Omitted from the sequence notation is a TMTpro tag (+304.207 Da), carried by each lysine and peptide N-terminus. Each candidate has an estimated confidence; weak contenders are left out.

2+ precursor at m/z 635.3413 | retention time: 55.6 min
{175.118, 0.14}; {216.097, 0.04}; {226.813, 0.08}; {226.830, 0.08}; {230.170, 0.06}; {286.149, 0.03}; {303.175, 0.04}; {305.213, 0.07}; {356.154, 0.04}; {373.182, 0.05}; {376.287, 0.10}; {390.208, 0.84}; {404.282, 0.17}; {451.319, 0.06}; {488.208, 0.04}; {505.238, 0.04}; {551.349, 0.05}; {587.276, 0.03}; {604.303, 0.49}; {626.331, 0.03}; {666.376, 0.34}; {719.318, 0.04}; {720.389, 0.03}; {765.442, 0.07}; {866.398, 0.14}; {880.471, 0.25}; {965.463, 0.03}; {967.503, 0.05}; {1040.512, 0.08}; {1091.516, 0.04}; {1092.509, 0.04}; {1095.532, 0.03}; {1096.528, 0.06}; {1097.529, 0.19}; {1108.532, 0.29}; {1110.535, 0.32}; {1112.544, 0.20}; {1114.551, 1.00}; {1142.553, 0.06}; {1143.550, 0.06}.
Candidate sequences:
1. VFDVDSQR, high
PTMs: only the fixed ones
Calculated mass: 1268.6686 Da
Share of listed intensity explained: 52%
Bond coverage: 7 of 7
Assigned peaks:
* 175.118 = y1
* 216.097 = internal SQ
* 286.149 = y2-NH3
* 303.175 = y2
* 305.213 = intact tag
* 373.182 = y3-NH3
* 376.287 = a1
* 390.208 = y3
* 404.282 = b1
* 488.208 = y4-NH3
* 505.238 = y4
* 551.349 = b2
* 587.276 = y5-NH3
* 604.303 = y5
* 626.331 = p-H2O++
* 666.376 = b3
* 765.442 = b4
* 866.398 = y7
* 880.471 = b5
* 967.503 = b6

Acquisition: The protease used was trypsin. The instrument used was Orbitrap Fusion Lumos.